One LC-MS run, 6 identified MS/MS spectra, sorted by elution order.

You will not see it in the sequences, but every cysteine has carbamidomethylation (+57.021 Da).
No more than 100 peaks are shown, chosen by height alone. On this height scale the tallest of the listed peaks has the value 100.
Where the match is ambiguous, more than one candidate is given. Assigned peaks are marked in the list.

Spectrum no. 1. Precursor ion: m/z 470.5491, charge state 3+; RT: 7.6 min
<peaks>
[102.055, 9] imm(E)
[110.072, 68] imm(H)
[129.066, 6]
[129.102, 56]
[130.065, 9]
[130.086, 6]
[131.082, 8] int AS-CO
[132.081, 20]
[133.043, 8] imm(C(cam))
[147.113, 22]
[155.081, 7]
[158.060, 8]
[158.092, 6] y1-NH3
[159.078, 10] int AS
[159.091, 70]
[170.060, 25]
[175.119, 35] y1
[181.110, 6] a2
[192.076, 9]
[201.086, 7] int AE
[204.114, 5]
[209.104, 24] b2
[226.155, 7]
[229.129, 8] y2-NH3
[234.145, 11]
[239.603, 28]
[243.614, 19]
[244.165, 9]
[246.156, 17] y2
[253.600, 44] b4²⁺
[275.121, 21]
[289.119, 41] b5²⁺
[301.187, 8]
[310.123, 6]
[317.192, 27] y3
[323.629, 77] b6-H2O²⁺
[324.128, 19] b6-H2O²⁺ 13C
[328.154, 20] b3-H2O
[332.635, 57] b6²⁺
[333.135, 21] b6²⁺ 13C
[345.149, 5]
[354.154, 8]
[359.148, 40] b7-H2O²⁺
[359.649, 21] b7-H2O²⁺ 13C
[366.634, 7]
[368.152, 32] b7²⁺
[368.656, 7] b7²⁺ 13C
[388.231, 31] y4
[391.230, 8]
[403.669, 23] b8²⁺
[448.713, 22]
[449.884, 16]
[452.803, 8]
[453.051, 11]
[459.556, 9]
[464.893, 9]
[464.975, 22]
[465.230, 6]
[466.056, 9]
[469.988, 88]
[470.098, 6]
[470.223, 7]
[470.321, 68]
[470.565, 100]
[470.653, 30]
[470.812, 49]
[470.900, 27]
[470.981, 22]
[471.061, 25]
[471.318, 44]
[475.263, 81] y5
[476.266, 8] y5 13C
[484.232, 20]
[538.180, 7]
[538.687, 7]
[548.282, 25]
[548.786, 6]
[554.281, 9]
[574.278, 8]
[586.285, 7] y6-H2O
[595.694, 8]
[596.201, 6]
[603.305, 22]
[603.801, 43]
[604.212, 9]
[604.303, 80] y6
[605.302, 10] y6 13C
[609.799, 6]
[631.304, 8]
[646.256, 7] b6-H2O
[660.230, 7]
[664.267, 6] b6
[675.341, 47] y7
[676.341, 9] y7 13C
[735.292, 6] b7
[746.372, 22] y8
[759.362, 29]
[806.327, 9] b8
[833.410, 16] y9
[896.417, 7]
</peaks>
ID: HAHCASAAESAAAR (confident)
Modifications: only the fixed ones
Measured neutral mass: 1408.625 Da
Residues whose order the peaks leave open: H1-A2, H3-C4

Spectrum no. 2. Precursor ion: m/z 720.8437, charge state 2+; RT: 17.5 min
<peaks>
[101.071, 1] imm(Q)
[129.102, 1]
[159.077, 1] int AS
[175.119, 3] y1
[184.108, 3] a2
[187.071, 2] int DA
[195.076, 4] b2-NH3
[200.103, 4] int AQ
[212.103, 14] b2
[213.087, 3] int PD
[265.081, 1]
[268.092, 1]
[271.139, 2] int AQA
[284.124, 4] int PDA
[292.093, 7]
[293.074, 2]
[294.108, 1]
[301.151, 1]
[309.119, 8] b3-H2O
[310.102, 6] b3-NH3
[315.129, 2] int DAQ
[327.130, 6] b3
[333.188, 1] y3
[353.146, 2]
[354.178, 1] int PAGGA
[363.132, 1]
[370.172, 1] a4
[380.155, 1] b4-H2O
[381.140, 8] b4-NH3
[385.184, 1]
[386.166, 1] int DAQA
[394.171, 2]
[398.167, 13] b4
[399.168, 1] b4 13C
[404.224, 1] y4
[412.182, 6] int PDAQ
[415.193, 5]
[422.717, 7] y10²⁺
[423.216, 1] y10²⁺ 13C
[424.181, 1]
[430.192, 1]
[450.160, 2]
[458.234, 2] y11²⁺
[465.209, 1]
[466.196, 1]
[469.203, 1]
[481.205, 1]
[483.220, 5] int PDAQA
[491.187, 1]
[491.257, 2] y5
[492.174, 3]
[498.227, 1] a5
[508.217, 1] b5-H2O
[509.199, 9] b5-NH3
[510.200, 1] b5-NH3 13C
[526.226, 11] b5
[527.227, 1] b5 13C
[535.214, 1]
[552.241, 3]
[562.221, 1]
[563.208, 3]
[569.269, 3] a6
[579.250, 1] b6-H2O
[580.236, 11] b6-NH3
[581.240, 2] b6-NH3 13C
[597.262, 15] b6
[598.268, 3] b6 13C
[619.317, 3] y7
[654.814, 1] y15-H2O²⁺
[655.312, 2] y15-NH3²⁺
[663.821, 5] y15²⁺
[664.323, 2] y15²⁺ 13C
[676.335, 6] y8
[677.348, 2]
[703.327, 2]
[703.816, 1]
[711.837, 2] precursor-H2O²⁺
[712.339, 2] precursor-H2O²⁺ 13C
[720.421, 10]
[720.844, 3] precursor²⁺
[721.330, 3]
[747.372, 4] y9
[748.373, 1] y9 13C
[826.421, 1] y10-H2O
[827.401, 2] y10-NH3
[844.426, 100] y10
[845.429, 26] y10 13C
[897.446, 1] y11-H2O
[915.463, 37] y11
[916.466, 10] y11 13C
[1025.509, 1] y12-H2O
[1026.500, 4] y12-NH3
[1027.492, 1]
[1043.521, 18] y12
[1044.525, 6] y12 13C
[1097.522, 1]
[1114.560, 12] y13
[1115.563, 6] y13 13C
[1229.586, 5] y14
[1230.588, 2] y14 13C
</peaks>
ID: NPDAQAPAGGASASAR (confident)
Modifications: none
Measured neutral mass: 1439.673 Da
Residues whose order the peaks leave open: G10-A11, S14-A15

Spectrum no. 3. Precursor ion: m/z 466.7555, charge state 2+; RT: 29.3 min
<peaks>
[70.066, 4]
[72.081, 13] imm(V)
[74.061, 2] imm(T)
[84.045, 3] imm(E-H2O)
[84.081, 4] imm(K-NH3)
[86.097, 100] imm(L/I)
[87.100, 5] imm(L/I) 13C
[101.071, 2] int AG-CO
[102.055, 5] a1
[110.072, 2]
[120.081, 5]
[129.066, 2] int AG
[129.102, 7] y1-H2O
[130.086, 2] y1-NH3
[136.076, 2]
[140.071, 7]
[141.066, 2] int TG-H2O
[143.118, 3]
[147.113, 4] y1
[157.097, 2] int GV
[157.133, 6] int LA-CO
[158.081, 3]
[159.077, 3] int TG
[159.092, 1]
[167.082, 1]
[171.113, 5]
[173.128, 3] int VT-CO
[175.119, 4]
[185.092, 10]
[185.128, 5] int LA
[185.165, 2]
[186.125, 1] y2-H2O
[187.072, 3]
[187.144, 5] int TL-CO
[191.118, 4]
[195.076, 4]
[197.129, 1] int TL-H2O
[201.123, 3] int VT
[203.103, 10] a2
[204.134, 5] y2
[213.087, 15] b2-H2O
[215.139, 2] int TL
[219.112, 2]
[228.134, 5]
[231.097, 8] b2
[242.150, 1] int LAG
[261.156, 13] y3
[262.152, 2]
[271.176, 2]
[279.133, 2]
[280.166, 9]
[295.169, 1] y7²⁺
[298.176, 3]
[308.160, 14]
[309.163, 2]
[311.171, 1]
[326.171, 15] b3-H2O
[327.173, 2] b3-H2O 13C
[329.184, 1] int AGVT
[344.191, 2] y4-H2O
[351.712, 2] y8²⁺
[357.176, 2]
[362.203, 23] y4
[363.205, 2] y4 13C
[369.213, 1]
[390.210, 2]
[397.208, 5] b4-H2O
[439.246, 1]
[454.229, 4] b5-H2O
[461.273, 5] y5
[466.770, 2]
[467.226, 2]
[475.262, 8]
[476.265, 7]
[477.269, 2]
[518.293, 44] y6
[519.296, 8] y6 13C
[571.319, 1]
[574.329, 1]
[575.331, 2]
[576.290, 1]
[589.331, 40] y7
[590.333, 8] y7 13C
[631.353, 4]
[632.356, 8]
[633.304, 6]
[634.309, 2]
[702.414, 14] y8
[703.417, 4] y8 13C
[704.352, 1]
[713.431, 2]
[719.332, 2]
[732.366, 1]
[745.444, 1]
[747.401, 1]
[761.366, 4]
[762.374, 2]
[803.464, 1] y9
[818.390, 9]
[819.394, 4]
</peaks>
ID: ETLAGVTGGK (confident)
Modifications: none
Measured neutral mass: 931.496 Da
Residues whose order the peaks leave open: none
Probable co-eluting peptide: LGGAGWQSR [z=2] - b2 at 171.113, y1 at 175.119, b3 at 228.134, y2 at 262.152, y3 at 390.210, y4 at 576.290, y6 at 704.352, y7 at 761.366, y8 at 818.390

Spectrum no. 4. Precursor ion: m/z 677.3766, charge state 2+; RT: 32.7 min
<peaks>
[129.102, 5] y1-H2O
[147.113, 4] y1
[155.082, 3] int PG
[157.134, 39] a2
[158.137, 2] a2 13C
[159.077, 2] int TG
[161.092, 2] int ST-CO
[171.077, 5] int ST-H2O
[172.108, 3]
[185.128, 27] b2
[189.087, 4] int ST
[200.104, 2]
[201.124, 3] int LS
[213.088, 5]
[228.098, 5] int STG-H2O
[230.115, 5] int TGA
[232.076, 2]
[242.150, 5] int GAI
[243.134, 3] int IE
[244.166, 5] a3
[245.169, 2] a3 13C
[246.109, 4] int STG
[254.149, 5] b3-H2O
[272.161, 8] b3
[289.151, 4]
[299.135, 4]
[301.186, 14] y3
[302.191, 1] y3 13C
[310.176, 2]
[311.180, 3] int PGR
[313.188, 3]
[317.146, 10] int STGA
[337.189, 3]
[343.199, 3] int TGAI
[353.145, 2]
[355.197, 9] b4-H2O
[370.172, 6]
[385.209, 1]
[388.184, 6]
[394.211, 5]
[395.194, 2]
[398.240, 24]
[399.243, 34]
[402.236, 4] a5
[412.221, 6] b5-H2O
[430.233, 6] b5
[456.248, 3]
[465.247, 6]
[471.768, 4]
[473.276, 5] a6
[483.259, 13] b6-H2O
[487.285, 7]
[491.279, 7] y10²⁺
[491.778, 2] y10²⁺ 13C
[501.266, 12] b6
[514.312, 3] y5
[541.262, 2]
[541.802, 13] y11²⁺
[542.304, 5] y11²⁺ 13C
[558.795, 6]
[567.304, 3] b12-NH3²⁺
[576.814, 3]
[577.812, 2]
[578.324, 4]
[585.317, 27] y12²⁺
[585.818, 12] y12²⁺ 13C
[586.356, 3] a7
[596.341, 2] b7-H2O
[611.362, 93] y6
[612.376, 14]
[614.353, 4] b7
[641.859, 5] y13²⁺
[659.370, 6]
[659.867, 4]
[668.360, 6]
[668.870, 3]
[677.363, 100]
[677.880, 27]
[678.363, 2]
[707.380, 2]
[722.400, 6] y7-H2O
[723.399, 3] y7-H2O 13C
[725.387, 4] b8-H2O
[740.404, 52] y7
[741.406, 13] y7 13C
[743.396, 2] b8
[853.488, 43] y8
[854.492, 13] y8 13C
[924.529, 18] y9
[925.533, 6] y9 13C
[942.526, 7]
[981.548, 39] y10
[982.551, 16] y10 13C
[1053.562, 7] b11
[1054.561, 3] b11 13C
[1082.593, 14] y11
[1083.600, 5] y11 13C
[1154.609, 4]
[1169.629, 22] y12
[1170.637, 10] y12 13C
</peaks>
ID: ALSTGAIEPGRPGK (confident)
Modifications: none
Measured neutral mass: 1352.739 Da
Residues whose order the peaks leave open: G10-R11, P12-G13

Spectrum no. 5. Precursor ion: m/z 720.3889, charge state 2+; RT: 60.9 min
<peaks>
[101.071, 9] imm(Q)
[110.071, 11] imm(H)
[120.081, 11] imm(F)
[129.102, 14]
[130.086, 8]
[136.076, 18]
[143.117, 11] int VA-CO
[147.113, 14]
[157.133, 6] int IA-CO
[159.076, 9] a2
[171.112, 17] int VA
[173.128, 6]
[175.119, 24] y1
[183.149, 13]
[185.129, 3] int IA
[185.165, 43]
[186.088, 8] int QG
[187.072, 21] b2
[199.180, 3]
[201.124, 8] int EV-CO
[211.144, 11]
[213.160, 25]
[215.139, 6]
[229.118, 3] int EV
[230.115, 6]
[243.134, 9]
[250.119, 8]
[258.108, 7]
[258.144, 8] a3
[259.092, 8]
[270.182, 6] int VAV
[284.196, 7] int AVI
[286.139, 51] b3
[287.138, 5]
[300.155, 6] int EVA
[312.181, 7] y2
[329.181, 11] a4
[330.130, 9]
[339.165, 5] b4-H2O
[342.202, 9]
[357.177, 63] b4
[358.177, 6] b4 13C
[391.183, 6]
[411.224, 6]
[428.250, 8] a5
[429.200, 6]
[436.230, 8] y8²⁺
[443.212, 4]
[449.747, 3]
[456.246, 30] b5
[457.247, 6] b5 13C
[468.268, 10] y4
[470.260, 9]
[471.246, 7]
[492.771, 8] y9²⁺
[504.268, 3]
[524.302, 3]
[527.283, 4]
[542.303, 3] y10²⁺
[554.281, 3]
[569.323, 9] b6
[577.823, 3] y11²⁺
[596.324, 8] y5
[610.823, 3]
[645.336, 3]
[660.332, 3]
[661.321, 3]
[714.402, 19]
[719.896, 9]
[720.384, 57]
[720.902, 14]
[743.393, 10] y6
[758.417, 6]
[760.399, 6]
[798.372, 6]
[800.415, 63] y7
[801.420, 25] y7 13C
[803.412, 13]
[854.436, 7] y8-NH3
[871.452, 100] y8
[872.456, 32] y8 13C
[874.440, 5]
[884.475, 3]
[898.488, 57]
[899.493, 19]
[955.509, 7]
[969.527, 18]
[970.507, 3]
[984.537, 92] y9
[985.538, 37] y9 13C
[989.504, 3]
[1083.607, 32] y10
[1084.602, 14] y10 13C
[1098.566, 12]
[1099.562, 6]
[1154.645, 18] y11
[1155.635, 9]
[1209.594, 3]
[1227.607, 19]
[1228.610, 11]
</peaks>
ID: GEVAVIAGFQGVHR (confident)
Modifications: none
Measured neutral mass: 1438.763 Da
Residues whose order the peaks leave open: G1-E2, G11-V12
Probable co-eluting peptide: VIEEAPSPLLDEK [z=2] - y1 at 147.113, b2 at 213.160, b3 at 342.202, y3 at 391.183, b4 at 471.246, y4 at 504.268, y6 at 714.402, y8 at 898.488, y9 at 969.527, y10 at 1098.566, y11 at 1227.607

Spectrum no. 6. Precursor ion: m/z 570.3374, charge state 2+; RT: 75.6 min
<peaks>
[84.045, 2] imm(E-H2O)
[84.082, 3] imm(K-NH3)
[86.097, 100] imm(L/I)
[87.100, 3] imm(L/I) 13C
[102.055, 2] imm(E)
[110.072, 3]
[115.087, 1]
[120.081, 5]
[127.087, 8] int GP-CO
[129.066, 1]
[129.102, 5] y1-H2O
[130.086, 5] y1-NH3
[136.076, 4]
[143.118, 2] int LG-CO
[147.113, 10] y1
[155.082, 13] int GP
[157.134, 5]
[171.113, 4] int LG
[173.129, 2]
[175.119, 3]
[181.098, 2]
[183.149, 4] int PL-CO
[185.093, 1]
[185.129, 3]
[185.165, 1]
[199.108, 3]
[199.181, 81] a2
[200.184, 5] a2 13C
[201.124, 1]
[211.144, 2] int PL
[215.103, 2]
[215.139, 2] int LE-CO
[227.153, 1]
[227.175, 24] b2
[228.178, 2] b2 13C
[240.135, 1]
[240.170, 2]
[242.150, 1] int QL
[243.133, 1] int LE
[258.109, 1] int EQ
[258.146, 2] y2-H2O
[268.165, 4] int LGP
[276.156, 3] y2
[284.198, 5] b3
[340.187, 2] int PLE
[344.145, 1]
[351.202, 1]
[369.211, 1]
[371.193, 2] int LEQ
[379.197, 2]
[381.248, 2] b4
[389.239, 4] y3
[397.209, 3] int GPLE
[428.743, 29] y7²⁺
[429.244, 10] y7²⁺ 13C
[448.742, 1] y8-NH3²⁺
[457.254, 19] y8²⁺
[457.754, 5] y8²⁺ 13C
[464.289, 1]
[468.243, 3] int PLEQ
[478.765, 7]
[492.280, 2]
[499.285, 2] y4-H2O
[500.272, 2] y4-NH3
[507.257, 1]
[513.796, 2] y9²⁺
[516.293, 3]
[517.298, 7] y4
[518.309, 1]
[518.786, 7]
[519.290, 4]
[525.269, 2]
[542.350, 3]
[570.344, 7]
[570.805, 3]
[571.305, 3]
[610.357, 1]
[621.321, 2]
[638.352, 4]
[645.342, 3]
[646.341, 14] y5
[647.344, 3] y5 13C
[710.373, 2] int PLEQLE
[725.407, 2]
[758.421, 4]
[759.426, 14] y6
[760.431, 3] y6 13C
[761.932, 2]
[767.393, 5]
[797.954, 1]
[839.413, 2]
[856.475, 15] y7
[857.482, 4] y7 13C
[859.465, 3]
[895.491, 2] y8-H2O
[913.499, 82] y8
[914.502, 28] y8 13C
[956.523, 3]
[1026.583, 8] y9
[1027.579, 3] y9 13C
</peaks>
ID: LLGPLEQLEK (confident)
Modifications: none
Measured neutral mass: 1138.660 Da
Residues whose order the peaks leave open: none

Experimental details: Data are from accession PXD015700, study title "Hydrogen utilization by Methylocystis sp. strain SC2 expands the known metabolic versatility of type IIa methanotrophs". The biological material was derived from Methylocystis hydrogenophila. Sample details: strain: SC2; material: cells. Protease: trypsin. Instrument for these spectra: Q Exactive.